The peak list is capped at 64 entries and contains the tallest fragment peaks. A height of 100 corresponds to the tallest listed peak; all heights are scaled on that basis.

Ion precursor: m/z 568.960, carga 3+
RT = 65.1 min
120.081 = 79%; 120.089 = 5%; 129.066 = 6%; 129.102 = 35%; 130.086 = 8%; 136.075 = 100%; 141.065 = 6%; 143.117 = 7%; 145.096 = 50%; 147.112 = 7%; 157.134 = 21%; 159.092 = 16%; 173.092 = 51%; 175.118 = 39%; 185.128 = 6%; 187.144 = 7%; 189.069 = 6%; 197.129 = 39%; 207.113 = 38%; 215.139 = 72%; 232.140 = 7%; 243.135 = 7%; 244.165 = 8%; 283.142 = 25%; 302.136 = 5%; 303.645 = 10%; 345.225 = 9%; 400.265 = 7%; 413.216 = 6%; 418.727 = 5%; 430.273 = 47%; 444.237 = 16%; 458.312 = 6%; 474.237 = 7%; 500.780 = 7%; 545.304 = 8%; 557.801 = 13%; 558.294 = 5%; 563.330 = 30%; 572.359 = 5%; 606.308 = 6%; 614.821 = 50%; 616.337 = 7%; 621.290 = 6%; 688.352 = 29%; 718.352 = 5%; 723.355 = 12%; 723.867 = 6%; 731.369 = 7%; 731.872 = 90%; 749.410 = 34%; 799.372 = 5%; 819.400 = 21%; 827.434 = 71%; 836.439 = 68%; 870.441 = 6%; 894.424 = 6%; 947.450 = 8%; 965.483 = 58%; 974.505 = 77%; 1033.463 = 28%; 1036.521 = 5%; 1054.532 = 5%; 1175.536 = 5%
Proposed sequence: ELSFNNIRDADAAIR
Assignment confidence: 0.99
Not ruled out: none
Calculated mass: 1703.8591 Da | Matched intensity: 40% | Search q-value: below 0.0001 | Protein match: Bifunctional purine biosynthesis protein PurH (purH, Q8DWK8) | Location: 245-259
Peak assignments: 120.081 is immonium F, 175.118 is y1, 215.139 is a2, 243.135 is b2, 430.273 is y4, 444.237 is y8^2+, 500.780 is y9^2+, 545.304 is y5, 557.801 is y10^2+, 606.308 is y11-17^2+, 614.821 is y11^2+, 616.337 is y6, 688.352 is y12^2+, 723.355 is y13-17^2+, 731.369 is y7, 731.872 is y13^2+, 870.441 is y8-17, 974.505 is b8

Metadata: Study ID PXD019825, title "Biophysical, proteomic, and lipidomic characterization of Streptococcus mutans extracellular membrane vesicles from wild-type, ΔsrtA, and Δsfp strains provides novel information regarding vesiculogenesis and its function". The analysed material came from Streptococcus mutans serotype C. Conditions of this sample: material: cytoplasmic membrane; medium: Terleckyj defined medium; genotype: srtA deletion. enzyme=trypsin. The mass spectrometer was Q Exactive HF.